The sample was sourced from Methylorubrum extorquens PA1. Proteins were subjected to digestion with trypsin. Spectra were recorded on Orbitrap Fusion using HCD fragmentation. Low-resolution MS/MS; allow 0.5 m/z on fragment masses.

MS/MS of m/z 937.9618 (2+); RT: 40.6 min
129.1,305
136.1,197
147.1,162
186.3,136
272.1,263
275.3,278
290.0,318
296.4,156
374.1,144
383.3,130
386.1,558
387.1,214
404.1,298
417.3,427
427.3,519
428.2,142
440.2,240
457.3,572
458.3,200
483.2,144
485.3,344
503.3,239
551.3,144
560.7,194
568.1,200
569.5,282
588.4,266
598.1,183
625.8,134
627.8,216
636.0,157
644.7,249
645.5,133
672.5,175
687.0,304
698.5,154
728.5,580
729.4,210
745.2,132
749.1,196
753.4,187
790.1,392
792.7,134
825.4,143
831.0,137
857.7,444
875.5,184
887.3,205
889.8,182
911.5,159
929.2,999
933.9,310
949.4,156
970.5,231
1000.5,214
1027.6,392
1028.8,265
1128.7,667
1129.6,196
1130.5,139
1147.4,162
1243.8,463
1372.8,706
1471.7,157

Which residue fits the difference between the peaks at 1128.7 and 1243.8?
The gap comes to 115.1. The residue that fits is aspartate (D), residue mass 115.0.

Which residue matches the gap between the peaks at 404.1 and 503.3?
The peaks are 99.2 apart, matching valine (V) with residue mass 99.1.

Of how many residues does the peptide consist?
17 residues long.

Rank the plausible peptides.
- EC[Carbamidomethyl]NVEDTGLEPTIAAKK: 0.99

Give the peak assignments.
129.1 (y1-H2O), 147.1 (y1), 272.1 (b2-H2O), 275.3 (y2), 290.0 (b2), 386.1 (b3-H2O), 404.1 (b3), 417.3 (y4), 485.3 (b4-H2O), 503.3 (b4), 687.0 (y13(2+)), 728.5 (y7), 857.7 (y8), 887.3 (b8-H2O), 929.2 (prec-H2O(2+)), 970.5 (y9), 1000.5 (b9-H2O), 1027.6 (y10), 1028.8 (y10 13C), 1128.7 (y11), 1129.6 (y11 13C), 1147.4 (b10), 1243.8 (y12), 1372.8 (y13), 1471.7 (y14)

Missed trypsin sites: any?
1, on the C-terminal side of K16.

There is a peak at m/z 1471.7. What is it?
m/z 1471.7, ion y14, the last 14 residues (VEDTGLEPTIAAKK), charge 1+.

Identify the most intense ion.
m/z: 929.2 | Ion: prec-H2O(2+) | Description: the whole peptide after loss of water

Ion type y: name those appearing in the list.
y1, y2, y4, y7, y8, y9, y10, y11, y12, y13 and y14.